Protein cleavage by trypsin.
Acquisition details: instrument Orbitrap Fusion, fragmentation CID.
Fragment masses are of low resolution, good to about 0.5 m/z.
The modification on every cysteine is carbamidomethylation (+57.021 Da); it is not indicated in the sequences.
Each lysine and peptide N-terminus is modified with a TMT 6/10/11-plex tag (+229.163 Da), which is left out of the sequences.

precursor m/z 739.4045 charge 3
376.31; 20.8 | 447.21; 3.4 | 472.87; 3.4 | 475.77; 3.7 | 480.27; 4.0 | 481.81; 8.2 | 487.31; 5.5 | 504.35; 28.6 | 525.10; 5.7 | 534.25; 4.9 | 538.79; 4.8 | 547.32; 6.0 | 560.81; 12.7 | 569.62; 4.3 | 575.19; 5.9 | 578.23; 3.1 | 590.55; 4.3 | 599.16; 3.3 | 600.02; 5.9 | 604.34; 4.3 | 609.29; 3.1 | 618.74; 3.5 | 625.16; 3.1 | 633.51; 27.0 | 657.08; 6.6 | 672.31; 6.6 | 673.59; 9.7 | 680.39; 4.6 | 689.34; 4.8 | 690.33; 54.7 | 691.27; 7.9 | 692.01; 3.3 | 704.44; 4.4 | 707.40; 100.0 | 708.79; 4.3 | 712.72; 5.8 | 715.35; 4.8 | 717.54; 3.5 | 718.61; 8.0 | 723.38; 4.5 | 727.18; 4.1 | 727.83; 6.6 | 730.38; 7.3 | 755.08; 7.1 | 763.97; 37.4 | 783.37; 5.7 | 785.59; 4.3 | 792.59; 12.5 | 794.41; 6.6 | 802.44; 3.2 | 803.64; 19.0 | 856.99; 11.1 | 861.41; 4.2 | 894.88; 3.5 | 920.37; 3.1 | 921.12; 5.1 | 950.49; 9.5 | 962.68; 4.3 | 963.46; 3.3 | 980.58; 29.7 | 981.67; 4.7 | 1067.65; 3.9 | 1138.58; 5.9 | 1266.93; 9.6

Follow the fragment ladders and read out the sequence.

Precursor m/z 739.4045 at 3+ works out to 2215.192 Da neutral mass.

Here is the y series, read from the C-terminus and starting from water plus a proton (19.018):
y1 376.31: +357.29 = K(+229.16)
y2 504.35: +128.04 = Q
y3 633.51: +129.16 = E
y4 690.33: +56.82 = G
y5 803.64: +113.31 = L/I
y6 950.49: +146.85 = F
MH+ - last y ion: 1265.71 = a gap, left open

b series, N-terminal residue first, counted from a proton (1.007):
b2 480.27: +479.26 = a gap that may be H + L/I, or S + Y, after taking off the terminal +229.16 (this step gives no order)
b4 680.39: +200.12 = a gap that may be A + E, or L/I + S, or T + V (this step gives no order)
b5 794.41: +114.02 = N
b? 980.58: +186.17 = a gap that may be W, or A + D, or E + G, or S + V (this step gives no order)
b? 1067.65: +87.07 = S
b? 1138.58: +70.93 = A
b? 1266.93: +128.35 = Q

That gives <479.26><200.12>N<186.17>SAQFLGEQK; these steps do not settle the rest. Leu and Ile weigh the same, so both are written L.

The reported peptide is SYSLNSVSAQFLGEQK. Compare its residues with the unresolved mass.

479.26 Da is [TMT6plex]-SY, whose residues add up to 479.258.
200.12 Da is SL, whose residues add up to 200.116.
186.17 Da is SV, whose residues add up to 186.100.
Calculated mass 2215.189 Da; observed 2215.192 Da.

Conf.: 99%
Assigned peaks:
- y1+, 376.31
- y2+, 504.35
- y3+, 633.51
- y4+, 690.33
- y5+, 803.64
- y6+, 950.49
- b2+, 480.27
- b4+, 680.39
- b5+, 794.41
- b7+, 980.58
- b8+, 1067.65
- b9+, 1138.58
- b10+, 1266.93
- b11++, 707.40
- b12++, 763.97
- b13++, 792.59
- b14++, 856.99
- y5-H2O+, 785.59
- b9-H2O++, 560.81
- y4+ M+1, 691.27
- b7+ M+1, 981.67